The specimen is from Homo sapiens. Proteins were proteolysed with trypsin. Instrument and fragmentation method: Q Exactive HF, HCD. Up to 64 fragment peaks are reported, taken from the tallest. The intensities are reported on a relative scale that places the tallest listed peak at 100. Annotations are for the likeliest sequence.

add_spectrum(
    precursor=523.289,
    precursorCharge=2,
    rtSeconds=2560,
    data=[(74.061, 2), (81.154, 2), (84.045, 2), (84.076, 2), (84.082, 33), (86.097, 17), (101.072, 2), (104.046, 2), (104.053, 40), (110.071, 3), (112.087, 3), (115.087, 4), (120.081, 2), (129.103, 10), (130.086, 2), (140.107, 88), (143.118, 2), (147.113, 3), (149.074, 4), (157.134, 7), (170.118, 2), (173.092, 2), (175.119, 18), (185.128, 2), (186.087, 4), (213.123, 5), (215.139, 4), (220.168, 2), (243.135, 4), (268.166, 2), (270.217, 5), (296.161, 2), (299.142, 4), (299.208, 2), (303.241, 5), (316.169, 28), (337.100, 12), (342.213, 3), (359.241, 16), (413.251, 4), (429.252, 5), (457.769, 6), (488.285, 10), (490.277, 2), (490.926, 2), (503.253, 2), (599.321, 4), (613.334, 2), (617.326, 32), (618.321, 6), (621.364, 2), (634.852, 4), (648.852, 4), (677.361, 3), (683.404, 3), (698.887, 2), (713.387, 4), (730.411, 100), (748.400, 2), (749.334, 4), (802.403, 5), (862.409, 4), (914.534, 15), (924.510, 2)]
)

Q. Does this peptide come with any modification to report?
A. Yes, modified as follows: propionylation on K2 and propionylation on K6.

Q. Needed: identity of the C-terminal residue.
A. R, arginine.

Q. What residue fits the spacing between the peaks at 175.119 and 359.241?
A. gap=184.122; residue=lysine (K) with propionylation; residue mass=184.121

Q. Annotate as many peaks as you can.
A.
| m/z | ion |
|---|---|
| 175.119 | y1 |
| 359.241 | y2 |
| 488.285 | y3 |
| 617.326 | y4 |
| 730.411 | y5 |
| 914.534 | y6 |
| 457.769 | y6²⁺ |
| 316.169 | b2 |
| 429.252 | b3 |
| 342.213 | y2-NH3 |
| 599.321 | y4-H2O |
| 713.387 | y5-NH3 |
| 299.142 | b2-NH3 |
| 215.139 | internal-LE-CO |
| 243.135 | internal-LE |
| 84.045 | E-H2O immonium |
| 86.097 | L/I immonium |
| 104.053 | M immonium |
| 112.087 | R-NH3 immonium |

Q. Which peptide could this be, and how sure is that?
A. MK[+56.0262]LEEK[+56.0262]R [probable, 90%]

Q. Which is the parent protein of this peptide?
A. Calmodulin-regulated spectrin-associated protein 2 (CAMSAP2, Q08AD1), residues 766 to 772; the same sequence is also encoded elsewhere (other genes: 1).

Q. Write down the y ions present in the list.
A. y1, y2, y3, y4, y5 and y6.

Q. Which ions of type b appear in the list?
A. b2 and b3.

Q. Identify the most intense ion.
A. That's y5 at m/z 730.411, in other words the last 5 residues (LEEKR), charge 1+.